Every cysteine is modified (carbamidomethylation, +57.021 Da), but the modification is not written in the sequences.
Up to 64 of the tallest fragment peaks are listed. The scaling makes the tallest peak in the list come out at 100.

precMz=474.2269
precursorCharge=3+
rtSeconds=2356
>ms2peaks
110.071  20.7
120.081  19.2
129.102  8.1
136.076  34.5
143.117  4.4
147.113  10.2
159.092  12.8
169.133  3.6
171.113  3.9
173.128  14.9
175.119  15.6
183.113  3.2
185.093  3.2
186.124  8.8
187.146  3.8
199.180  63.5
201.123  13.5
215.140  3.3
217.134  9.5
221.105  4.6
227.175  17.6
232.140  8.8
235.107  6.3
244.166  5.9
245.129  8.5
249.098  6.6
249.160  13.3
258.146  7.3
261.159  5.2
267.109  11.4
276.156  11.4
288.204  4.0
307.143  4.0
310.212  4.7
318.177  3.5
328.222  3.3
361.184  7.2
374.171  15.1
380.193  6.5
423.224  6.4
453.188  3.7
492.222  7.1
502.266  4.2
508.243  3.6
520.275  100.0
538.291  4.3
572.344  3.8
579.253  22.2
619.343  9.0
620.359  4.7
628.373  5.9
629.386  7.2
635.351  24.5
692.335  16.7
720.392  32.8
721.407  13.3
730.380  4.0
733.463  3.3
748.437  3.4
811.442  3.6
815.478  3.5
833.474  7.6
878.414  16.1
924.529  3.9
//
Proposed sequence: YLEHWLSMEGR (0.99)
Formula: C64H93N17O18S | Matched intensity: 26% | Bonds covered: 8 of 10 | Protein match: Phosphoenolpyruvate carboxykinase [GTP], mitochondrial (PCK2, F1MDS3) | Protein's organism: Bos taurus | Stretches of unproven order: Y1-E3
Explained peaks:
175.119  y1+
232.140  y2+
361.184  y3+
492.222  y4+
579.253  y5+
692.335  y6+
878.414  y7+
508.243  y8++
249.160  a2+
380.193  int. LEH
453.188  int. EHW
110.071  immonium H
136.076  immonium Y
159.092  immonium W

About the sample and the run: Sample from Bos taurus. Conditions of this sample: strain: Holstein; material: rumen epithelium. Digestion was done with trypsin. How were the spectra acquired? On Q Exactive HF, using HCD.